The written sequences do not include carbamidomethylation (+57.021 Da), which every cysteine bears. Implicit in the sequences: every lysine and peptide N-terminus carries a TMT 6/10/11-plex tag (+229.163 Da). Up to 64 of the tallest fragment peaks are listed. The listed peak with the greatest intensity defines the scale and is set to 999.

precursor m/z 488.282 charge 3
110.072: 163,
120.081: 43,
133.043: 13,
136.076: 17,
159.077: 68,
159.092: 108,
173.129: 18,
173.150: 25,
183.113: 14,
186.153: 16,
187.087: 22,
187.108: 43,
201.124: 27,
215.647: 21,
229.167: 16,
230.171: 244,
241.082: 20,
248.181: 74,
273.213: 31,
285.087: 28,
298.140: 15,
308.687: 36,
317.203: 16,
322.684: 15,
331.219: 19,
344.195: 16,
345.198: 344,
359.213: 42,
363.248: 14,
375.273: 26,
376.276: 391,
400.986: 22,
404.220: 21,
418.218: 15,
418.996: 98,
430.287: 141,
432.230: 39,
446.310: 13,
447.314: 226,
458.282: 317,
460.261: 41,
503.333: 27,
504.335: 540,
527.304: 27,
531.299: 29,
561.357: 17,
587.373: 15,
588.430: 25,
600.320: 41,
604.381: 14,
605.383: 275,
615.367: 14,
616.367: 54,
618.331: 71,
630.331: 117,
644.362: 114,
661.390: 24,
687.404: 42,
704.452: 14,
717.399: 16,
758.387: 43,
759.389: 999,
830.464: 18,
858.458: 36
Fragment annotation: 759.389 -> b4; 504.335 -> y3; 376.276 -> y1; 345.198 -> b1; 458.282 -> b2; 605.383 -> y4; 230.171 -> whole tag; 447.314 -> y2; 430.287 -> a2; 644.362 -> b3; 159.092 -> imm. W; 159.077 -> int TG; 616.367 -> a3; 858.458 -> b5; 201.124 -> int VT; 215.647 -> y2-NH3^2; 830.464 -> a5; 173.129 -> int VT-CO; 317.203 -> a1; 587.373 -> y4-H2O; 704.452 -> y5; 183.113 -> int VT-H2O
Best hit: DIWN[Deamidated]VTGAK
Est. probability: 99%
Modified residues: deamidation on N4 | Elemental formula: C61[13C]8H109N13[15N]2O19 | Intensity explained: 73% | Cleavages seen: 8 of 8 | Source protein: Insulin-like growth factor-binding protein 7 (Igfbp7, Q61581) | Protein positions: 167-175 | Taxon: Mus musculus | Neutral mass: 1461.824 Da

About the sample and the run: Origin (species): Mus musculus. The study examines signaling changes underlying beta-cell dysfunction in obese diabetic db/db mice and their recovery toward a normal phenotype when moved from a hyperglycemic to a euglycemic environment. Pancreatic islets from db/db and wild-type mice were profiled by TMT-based quantitative phosphoproteomics and sialylated N-glycopeptide proteomics. Sample details: strain: C57BL/6J; material: pancreatic islets.